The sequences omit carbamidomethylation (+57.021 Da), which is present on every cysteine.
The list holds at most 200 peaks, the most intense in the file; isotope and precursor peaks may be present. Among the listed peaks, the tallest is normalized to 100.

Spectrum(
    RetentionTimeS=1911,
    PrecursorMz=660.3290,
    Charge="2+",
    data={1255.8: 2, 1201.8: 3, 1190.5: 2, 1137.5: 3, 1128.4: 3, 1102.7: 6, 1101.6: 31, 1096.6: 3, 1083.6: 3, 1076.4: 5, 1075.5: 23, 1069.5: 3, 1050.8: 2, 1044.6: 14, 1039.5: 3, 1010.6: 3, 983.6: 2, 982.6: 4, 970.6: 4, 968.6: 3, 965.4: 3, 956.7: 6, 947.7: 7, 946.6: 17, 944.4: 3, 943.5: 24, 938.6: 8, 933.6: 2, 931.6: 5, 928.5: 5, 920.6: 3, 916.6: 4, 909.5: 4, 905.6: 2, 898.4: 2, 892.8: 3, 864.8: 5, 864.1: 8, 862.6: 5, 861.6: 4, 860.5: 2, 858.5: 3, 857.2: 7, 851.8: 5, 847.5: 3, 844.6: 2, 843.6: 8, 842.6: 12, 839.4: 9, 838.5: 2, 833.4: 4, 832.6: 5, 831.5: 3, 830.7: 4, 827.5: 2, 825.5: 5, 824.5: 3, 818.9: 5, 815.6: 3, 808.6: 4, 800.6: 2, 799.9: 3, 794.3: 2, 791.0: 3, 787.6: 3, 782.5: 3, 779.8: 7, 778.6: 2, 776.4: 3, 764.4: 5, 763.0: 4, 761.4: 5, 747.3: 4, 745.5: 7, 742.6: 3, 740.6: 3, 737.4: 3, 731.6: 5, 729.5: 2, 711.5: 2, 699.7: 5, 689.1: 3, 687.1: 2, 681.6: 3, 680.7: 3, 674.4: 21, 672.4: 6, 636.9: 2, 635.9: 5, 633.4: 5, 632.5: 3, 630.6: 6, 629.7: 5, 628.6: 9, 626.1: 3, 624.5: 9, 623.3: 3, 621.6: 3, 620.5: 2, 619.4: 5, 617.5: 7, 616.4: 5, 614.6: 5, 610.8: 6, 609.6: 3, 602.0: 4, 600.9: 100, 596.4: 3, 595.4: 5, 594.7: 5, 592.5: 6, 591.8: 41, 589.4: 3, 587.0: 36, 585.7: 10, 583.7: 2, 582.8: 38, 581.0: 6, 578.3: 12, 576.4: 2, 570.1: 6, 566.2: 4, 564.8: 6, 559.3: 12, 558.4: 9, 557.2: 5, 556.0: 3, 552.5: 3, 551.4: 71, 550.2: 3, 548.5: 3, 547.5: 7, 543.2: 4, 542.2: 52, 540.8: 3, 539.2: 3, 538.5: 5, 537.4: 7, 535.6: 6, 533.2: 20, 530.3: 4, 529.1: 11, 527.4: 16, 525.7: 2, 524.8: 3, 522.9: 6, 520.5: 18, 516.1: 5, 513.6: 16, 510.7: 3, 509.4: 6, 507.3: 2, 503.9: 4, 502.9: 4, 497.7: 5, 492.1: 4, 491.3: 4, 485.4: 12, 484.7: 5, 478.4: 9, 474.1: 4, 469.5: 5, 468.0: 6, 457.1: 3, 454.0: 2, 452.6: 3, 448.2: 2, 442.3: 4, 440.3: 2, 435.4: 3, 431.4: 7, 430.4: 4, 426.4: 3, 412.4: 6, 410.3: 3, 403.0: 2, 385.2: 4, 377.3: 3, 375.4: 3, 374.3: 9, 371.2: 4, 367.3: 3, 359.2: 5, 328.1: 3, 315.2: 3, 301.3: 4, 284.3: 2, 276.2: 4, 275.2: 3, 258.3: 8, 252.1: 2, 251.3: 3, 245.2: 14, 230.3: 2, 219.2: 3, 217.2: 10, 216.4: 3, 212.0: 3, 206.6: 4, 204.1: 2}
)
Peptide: LMEGKDPATTGVT, near certain
Chemical formula: C55H94N14O21S | Calculated mass: 1318.6439 Da | Precursor error: -0.3 ppm | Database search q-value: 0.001 | Peptide ends: one end was not made by the enzyme
Annotated peaks: 217.2 a2, 219.2 y2, 245.2 b2, 276.2 y3, 374.3 b3, 375.4 b3 isotope, 377.3 y4, 478.4 y5, 542.2 b5-NH3, 543.2 b5-NH3 isotope, 551.4 b11(2+), 559.3 b5, 600.9 b12(2+), 674.4 b6, 761.4 y8, 825.5 b8-NH3, 842.6 b8, 843.6 b8 isotope, 928.5 y10-H2O, 943.5 b9, 944.4 b9 isotope, 946.6 y10, 947.7 y10 isotope, 1044.6 b10, 1075.5 y11, 1076.4 y11 isotope, 1101.6 b11, 1102.7 b11 isotope

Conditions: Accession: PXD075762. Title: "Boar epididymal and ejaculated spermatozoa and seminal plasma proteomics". The sample was taken from Sus scrofa domesticus. The sample: strain: Pietrain; material: epididymal spermatozoa; health: mature fertile; fraction: gel band 18; extract: SDS extraction, SDS-PAGE in-gel tryptic digest. Peptides were produced with trypsin as the protease. MS/MS on LTQ Orbitrap Velos, fragmentation by CID. Fragment tolerance: 0.5 m/z.